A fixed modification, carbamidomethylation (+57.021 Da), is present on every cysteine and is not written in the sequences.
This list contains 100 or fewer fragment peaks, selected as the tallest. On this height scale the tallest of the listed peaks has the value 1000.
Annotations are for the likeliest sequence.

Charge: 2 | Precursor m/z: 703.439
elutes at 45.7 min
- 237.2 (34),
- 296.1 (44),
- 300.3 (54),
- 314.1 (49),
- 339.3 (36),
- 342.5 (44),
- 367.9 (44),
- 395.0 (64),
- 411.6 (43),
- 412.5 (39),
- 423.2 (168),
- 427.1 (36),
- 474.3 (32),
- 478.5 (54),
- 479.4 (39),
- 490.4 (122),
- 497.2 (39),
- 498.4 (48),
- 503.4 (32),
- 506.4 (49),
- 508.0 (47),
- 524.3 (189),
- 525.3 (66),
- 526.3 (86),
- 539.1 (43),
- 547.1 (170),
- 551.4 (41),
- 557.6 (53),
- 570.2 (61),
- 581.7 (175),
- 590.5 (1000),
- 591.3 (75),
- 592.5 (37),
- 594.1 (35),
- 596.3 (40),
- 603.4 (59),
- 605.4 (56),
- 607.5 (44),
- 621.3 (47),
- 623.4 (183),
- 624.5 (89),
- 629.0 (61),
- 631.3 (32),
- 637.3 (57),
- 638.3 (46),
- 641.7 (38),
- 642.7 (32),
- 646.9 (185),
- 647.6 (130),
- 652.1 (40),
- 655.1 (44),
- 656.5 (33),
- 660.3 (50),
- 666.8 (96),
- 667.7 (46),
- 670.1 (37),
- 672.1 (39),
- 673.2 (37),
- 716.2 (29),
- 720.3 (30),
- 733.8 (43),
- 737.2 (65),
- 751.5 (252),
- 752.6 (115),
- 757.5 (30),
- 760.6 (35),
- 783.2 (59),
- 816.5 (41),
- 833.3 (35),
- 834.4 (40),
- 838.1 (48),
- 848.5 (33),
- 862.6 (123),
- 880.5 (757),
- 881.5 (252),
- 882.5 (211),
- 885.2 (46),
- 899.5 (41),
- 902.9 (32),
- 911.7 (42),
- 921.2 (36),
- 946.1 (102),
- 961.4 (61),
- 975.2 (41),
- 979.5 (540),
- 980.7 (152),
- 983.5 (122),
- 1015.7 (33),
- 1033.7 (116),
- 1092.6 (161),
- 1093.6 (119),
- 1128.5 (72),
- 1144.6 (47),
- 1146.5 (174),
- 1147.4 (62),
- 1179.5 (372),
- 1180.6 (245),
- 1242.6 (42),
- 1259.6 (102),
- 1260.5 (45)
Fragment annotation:
- y3 +YLK, 423.2
- y4 +T, 524.3
- y5 +V, 623.4
- y6 +K, 751.5
- y7 +E, 880.5
- y8 +V, 979.5
- y8++, 490.4
- y9 +L, 1092.6
- y9++, 547.1
- y10 +S, 1179.5
- y10++, 590.5
- y11++ +L, 646.9
- b3 +LLS, 314.1
- b4 +L, 427.1
- b5 +V, 526.3
- b9, 983.5
- b10 +Y, 1146.5
- b11 +L, 1259.6
- y8-H2O, 961.4
- b3-H2O, 296.1
- b6-H2O, 637.3
- b10-H2O, 1128.5
- b11-NH3, 1242.6
- y4 isotope, 525.3
- y5 isotope, 624.5
- y6 isotope, 752.6
- y7 isotope, 881.5
- y8 isotope, 980.7
- y9 isotope, 1093.6
- b10 isotope, 1147.4
- y10 isotope, 1180.6
- b11 isotope, 1260.5
Proposed peptide: LLSLVEKVTYLK - 99%
Chemical formula: C67H116N14O18
Explained intensity: 63%
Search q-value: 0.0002
Order not fixed by the main ion series: none

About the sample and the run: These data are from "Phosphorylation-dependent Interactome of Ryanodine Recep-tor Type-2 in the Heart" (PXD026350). Sampled organism(s): Mus musculus. Conditions of this sample: material: heart ventricle lysate. Enzyme: trypsin. The mass spectrometer used was LTQ Orbitrap Discovery, with CID as the fragmentation method. Fragment tolerance: 0.5 m/z.